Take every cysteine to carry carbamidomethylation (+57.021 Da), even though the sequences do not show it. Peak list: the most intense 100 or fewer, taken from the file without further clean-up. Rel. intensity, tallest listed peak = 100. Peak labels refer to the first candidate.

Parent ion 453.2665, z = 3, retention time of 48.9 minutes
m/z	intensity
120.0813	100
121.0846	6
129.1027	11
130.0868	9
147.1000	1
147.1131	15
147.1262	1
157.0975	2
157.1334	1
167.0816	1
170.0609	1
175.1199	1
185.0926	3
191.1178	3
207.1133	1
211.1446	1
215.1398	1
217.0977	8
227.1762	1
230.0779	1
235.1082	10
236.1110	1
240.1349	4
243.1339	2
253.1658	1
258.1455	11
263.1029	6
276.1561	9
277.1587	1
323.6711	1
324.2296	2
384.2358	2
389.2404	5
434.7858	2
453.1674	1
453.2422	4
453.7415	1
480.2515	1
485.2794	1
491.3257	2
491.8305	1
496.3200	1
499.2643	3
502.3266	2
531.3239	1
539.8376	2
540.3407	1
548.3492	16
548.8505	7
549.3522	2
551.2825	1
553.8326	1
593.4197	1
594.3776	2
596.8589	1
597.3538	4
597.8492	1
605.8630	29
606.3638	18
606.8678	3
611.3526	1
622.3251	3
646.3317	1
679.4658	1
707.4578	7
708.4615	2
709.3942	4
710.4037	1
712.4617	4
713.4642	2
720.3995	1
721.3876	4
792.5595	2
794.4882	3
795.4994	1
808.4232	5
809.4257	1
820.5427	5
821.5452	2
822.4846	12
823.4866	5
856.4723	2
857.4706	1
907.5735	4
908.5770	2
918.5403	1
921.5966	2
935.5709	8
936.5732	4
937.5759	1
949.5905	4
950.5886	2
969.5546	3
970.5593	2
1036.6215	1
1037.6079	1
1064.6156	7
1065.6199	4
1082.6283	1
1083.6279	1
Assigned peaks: 147.1131 y1 +K, 276.1561 y2 +E, 389.2404 y3 +I, 502.3266 y4 +I, 712.4617 y6 +PL, 434.7858 y7^2+ +R, 491.3257 y8^2+ +L, 548.3492 y9^2+ +N, 605.8630 y10^2+ +D, 263.1029 b2 +FD, 646.3317 b5 +NLR, 323.6711 b5^2+, 856.4723 b7 +PL, 969.5546 b8 +I, 485.2794 b8^2+, 1082.6283 b9 +I, 129.1027 y1-18, 130.0868 y1-17, 258.1455 y2-18, 539.8376 y9-17^2+, 596.8589 y10-18^2+, 597.3538 y10-17^2+, 235.1082 a2, 211.1446 internal PL, 215.1398 internal IE-28, 227.1762 internal LI, 230.0779 internal DN, 243.1339 internal IE, 324.2296 internal PLI, 384.2358 internal NLR, 499.2643 internal DNLR, 120.0813 immonium F, 121.0846 immonium F isotope, 236.1110 a2 isotope, 277.1587 y2 isotope, 491.8305 y8^2+ isotope, 540.3407 y9-17^2+ isotope, 548.8505 y9^2+ isotope, 549.3522 y9^2+ 2nd isotope, 606.3638 y10^2+ isotope, 606.8678 y10^2+ 2nd isotope, 713.4642 y6 isotope, 857.4706 b7 isotope, 970.5593 b8 isotope, 1083.6279 b9 isotope
Candidate: FDNLRPLIIEK (very strong)
Calculated mass: 1356.7765 Da; Precursor error: +0.8 ppm; Protein's organism: Danio rerio; Neutral mass: 1356.778 Da; Order taken from the database: P6-L7

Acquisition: The sample derives from Danio rerio. Experimental condition: material: gastrointestinal tract. Proteins were proteolysed with trypsin. Note that the data were acquired on Q Exactive HF with HCD fragmentation.